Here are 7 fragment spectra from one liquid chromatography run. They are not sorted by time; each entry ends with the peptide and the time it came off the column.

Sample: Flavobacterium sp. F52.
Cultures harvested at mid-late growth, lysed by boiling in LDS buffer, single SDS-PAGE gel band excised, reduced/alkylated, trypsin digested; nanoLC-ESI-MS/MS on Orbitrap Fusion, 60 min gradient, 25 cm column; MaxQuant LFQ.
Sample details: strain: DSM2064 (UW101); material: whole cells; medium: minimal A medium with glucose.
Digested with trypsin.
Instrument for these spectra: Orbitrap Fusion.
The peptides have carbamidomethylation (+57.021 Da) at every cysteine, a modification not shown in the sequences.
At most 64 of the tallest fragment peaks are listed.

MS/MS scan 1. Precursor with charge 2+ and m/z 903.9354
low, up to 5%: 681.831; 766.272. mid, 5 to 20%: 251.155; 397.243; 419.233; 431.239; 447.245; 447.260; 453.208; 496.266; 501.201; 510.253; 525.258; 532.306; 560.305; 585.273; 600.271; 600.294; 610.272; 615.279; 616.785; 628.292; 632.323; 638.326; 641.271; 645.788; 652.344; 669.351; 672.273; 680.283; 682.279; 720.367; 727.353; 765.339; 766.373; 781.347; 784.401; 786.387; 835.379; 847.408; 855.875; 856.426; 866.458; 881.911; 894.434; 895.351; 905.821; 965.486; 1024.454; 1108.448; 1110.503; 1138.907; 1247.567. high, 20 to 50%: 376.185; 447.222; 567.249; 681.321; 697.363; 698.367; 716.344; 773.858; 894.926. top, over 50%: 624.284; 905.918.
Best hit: FIDAIHSELVDNYDR, 99%
Ions assigned: b3 = 376.185; b4 = 447.222; y3 = 453.208; b5 = 560.305; y4 = 567.249; y10-H2O++ = 615.279; y10++ = 624.284; y5 = 682.279; b6 = 697.363; y12++ = 716.344; y13-NH3++ = 765.339; y13++ = 773.858; y6 = 781.347; b7 = 784.401; y7 = 894.434; prec-H2O++ = 894.926; y9 = 1110.503; y10 = 1247.567
RT (min): 32.8

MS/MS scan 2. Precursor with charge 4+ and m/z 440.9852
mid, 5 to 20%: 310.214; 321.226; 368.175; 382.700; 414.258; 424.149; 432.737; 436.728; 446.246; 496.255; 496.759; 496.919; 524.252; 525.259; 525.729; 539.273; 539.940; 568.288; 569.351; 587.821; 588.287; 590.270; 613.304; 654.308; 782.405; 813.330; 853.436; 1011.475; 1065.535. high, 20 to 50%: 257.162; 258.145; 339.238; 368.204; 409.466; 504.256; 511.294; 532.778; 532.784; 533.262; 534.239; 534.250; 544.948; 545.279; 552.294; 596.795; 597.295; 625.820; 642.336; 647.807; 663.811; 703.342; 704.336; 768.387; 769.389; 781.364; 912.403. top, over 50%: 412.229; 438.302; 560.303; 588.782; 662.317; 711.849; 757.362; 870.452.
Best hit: KPIVMQGHLDMVHQK, 99%
Ions assigned: y2-H2O = 257.162; y2-NH3 = 258.145; int. PIV = 310.214; b3-H2O = 321.226; b3 = 339.238; int. MVH = 368.175; y3 = 412.229; prec-NH3++++ = 436.728; b4 = 438.302; b8++ = 446.246; b13+++ = 496.255; y8++ = 504.256; y4 = 511.294; y9-NH3++ = 524.252; y14+++ = 544.948; y14+++ isotope = 545.279; b10++ = 560.303; b5 = 569.351; y10-NH3++ = 588.287; y10++ = 596.795; b11++ = 625.820; y5 = 642.336; y11++ = 662.317; y12-NH3++ = 703.342; y12++ = 711.849; y6 = 757.362; y13++ = 768.387; y7 = 870.452
RT (min): 18.4

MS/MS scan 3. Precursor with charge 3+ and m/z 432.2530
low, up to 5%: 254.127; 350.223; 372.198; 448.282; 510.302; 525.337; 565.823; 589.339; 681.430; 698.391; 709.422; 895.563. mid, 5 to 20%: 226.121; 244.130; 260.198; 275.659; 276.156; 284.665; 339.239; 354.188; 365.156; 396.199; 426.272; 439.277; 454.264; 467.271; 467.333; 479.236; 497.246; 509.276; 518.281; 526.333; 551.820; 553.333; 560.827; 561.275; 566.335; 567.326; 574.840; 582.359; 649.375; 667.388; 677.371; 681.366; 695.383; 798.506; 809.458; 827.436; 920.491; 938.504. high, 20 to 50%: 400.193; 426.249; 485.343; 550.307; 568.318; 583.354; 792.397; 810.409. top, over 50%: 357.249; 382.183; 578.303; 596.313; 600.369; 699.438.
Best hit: ENRPVVDKPIK, 99%
Ions assigned: int. DK = 244.130; y2 = 260.198; y3-H2O = 339.239; y6++ = 350.223; y3 = 357.249; a3 = 372.198; b3-H2O = 382.183; b3 = 400.193; prec-H2O+++ = 426.249; y8-H2O++ = 439.277; y8++ = 448.282; int. DKPI = 454.264; int. NRPV = 467.271; y4-H2O = 467.333; b4-H2O = 479.236; y4 = 485.343; b4 = 497.246; b9-H2O++ = 509.276; b9++ = 518.281; y9++ = 526.333; b10-H2O++ = 565.823; a5 = 568.318; y10-NH3++ = 574.840; b5-H2O = 578.303; y5-H2O = 582.359; y10++ = 583.354; b5 = 596.313; y5 = 600.369; a6 = 667.388; b6-H2O = 677.371; y6-H2O = 681.430; b6 = 695.383; y6 = 699.438; b7-H2O = 792.397; y7 = 798.506; b7 = 810.409; y8 = 895.563; b8-H2O = 920.491; b8 = 938.504
RT (min): 12.5

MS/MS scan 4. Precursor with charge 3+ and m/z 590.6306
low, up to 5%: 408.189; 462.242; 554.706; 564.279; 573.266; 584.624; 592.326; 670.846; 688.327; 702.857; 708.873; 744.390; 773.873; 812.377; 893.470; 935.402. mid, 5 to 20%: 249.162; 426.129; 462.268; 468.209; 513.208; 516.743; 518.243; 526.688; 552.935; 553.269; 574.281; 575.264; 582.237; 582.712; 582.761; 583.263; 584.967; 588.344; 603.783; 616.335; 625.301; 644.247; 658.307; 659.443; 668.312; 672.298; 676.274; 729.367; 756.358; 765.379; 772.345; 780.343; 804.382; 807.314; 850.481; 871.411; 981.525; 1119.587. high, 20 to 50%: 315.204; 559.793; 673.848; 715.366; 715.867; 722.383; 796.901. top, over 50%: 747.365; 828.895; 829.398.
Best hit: IYM(ox)DIHMKPYFPAK, 99%
Ions assigned: a2 = 249.162; y3 = 315.204; int. PYF = 408.189; int. YM(ox)D = 426.129; y4 = 462.268; int. M(ox)DIH = 513.208; y13+++ = 552.935; y13+++ isotope = 553.269; y9++ = 559.793; b9-H2O++ = 564.279; prec-H2O+++ = 584.624; y10++ = 616.335; y11++ = 673.848; y12-CH4SO++ = 715.366; y12-CH4SO++ isotope = 715.867; y6 = 722.383; y12++ = 747.365; y13-CH4SO++ = 796.901; b13++ = 812.377; y13++ = 828.895; y13++ isotope = 829.398; y7 = 850.481; y8 = 981.525
RT (min): 27.2

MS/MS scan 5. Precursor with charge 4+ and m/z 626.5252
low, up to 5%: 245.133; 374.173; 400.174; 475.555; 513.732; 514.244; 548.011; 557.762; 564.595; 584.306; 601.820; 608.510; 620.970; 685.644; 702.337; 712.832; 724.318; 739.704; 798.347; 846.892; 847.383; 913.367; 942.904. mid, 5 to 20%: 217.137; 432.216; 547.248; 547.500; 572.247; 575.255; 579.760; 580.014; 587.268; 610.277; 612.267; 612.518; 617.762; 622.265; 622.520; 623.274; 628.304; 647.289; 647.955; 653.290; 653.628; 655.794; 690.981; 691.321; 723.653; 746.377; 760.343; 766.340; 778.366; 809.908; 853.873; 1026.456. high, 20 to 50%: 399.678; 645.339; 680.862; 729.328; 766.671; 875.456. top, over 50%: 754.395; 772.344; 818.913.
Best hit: GMEDIEHHMLHFLDNHDEQR, 99%
Ions assigned: y6++ = 399.678; y3 = 432.216; y8++ = 513.732; y4 = 547.248; y13+++ = 564.595; y9++ = 587.268; y14+++ = 610.277; y19++++ = 612.267; y19++++ isotope = 612.518; prec-NH3++++ = 622.265; prec-NH3++++ isotope = 622.520; y10-NH3++ = 647.289; y15+++ = 653.290; y10++ = 655.794; y16+++ = 690.981; y16+++ isotope = 691.321; y17+++ = 729.328; y18+++ = 772.344; y6 = 798.347; y7 = 913.367; y8 = 1026.456
RT (min): 38.9

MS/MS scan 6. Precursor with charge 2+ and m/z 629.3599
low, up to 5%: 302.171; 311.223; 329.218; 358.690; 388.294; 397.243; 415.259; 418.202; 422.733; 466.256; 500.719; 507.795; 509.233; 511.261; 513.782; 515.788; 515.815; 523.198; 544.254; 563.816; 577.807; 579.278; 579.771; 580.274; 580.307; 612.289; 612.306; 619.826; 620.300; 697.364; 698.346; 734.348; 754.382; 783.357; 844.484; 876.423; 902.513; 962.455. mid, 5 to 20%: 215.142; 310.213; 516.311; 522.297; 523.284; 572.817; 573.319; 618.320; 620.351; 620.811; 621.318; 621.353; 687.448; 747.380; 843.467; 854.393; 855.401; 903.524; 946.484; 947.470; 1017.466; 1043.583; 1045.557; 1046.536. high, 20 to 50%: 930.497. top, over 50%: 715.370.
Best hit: ITISKPSIENR, 99%
Ions assigned: b2 = 215.142; int. TIS = 302.171; b3-H2O = 310.213; int. ISK = 329.218; b4-H2O = 397.243; b4 = 415.259; y3 = 418.202; y9-NH3++ = 513.782; y9++ = 522.297; y10-H2O++ = 563.816; y10++ = 572.817; y10++ isotope = 573.319; y5 = 618.320; prec-H2O++ = 620.351; y6-H2O = 697.364; y6-NH3 = 698.346; y6 = 715.370; y7 = 843.467; y8 = 930.497; y9 = 1043.583
RT (min): 16.1

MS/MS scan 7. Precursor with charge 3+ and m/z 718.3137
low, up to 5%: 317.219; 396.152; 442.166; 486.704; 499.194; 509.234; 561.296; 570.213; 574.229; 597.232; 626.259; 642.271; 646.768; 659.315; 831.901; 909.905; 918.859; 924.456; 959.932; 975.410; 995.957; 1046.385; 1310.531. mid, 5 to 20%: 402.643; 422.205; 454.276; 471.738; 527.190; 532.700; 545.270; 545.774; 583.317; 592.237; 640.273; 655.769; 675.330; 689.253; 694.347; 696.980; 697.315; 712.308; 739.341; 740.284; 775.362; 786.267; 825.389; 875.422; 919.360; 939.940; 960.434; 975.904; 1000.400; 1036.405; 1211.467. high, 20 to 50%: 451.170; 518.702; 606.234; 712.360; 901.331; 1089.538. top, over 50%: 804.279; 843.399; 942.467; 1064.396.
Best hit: SM(ox)THTDDPYFVMEEHLGK, 99%
Ions assigned: y3 = 317.219; int. EEH = 396.152; b7++ = 402.643; y7++ = 422.205; b8-H2O++ = 442.166; b8++ = 451.170; y4 = 454.276; y8++ = 471.738; int. EEHL = 509.234; int. MEEH = 527.190; b9++ = 532.700; y9++ = 545.270; y9++ isotope = 545.774; b5 = 574.229; y5 = 583.317; b10-H2O++ = 597.232; b10++ = 606.234; b11-H2O++ = 646.768; b11++ = 655.769; y11++ = 675.330; b6 = 689.253; y6-H2O = 694.347; prec-CH4SO+++ = 696.980; prec-CH4SO+++ isotope = 697.315; prec-H2O+++ = 712.308; y6 = 712.360; b7-CH4SO = 740.284; b7-H2O = 786.267; b7 = 804.279; y7-H2O = 825.389; y7 = 843.399; b8 = 901.331; b15++ = 918.859; b15++ isotope = 919.360; y8-H2O = 924.456; y8 = 942.467; y16++ = 959.932; y16++ isotope = 960.434; b16++ = 975.410; b16++ isotope = 975.904; b9-CH4SO = 1000.400; a9 = 1036.405; b9-H2O = 1046.385; b9 = 1064.396; y9 = 1089.538; b10 = 1211.467; b11 = 1310.531
RT (min): 30.5